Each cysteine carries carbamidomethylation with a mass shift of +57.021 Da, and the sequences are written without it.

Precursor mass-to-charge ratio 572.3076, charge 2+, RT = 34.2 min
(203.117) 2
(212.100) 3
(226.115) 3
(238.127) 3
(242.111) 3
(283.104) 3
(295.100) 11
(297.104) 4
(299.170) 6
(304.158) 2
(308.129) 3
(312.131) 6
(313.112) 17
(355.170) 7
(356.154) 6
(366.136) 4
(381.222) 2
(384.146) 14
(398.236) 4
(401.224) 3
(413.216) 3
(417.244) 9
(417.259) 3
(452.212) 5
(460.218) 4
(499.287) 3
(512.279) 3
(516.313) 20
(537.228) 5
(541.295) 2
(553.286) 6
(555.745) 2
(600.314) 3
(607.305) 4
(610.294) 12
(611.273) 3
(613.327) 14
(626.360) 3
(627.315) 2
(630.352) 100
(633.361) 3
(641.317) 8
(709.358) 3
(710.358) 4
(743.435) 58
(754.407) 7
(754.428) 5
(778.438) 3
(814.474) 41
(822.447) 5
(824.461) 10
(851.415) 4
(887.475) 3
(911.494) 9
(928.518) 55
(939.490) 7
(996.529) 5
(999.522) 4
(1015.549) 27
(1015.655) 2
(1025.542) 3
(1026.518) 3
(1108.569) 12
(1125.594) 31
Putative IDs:
#1 QSNAINVLER	0.99
Modifications: none
Elemental formula: C47H82N16O17
Mass error: -3.3 ppm
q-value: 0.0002
Order not fixed by the main ion series: E9-R10
Fragment matches: 299.170 int. NAI, 304.158 y2, 312.131 b3-H2O, 313.112 b3-NH3, 384.146 b4-NH3, 398.236 int. AINV, 413.216 int. NAIN, 417.244 y3, 499.287 y4-NH3, 516.313 y4, 610.294 b6-H2O, 611.273 b6-NH3, 613.327 y5-NH3, 630.352 y5, 709.358 b7-H2O, 743.435 y6, 814.474 y7, 822.447 b8-H2O, 911.494 y8-NH3, 928.518 y8, 1015.549 y9

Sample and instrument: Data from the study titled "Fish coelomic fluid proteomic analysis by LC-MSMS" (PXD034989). Protein cleavage by trypsin. Instrument used: timsTOF Pro.